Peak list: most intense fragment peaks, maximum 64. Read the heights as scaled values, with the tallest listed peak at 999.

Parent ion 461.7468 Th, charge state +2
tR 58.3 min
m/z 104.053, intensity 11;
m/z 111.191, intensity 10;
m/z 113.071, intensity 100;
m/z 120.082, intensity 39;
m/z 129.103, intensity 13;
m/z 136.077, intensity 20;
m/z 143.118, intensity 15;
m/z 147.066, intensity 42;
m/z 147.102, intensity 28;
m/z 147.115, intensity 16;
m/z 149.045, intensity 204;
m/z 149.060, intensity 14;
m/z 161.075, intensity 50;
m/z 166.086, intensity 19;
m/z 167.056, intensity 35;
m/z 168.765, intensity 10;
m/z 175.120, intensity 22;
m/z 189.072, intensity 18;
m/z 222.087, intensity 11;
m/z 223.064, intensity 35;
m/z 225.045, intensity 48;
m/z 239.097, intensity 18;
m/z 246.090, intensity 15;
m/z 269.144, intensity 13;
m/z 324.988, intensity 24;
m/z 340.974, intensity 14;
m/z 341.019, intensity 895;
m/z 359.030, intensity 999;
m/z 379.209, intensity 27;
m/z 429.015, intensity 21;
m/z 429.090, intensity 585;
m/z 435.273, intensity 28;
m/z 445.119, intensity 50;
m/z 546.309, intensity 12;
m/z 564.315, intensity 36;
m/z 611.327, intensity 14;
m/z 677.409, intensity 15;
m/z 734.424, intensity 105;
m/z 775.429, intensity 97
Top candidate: GMGLEFLR
Probability: 0.90
Formula: C41H67N11O11S
Matched intensity: 9%
Bond coverage: 5 of 7
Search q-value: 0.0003
Protein match: GTPase MTG2, mitochondrial (MTG2, P38860)
Location: 407-414
Taxon: Saccharomyces cerevisiae
Neutral mass: 921.479 Da
Order not fixed by the main ion series: G1-M2, F6-L7
Explained peaks: 734.424 = y6 | 161.075 = a2 | 120.082 = imm F | 564.315 = y4 | 435.273 = y3 | 175.120 = y1 | 189.072 = b2 | 677.409 = y5 | 246.090 = b3 | 546.309 = y4-H2O | 104.053 = imm M

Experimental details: Organism of origin: Saccharomyces cerevisiae. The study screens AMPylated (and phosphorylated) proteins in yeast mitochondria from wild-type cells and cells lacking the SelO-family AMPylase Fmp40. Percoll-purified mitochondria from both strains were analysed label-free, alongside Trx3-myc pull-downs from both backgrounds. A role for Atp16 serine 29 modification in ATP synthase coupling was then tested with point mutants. Sample details: material: mitochondria; genotype: wild type; method: Orbitrap Exploris 480, DDA positive mode. The digest was prepared with trypsin. Fragmentation type: HCD.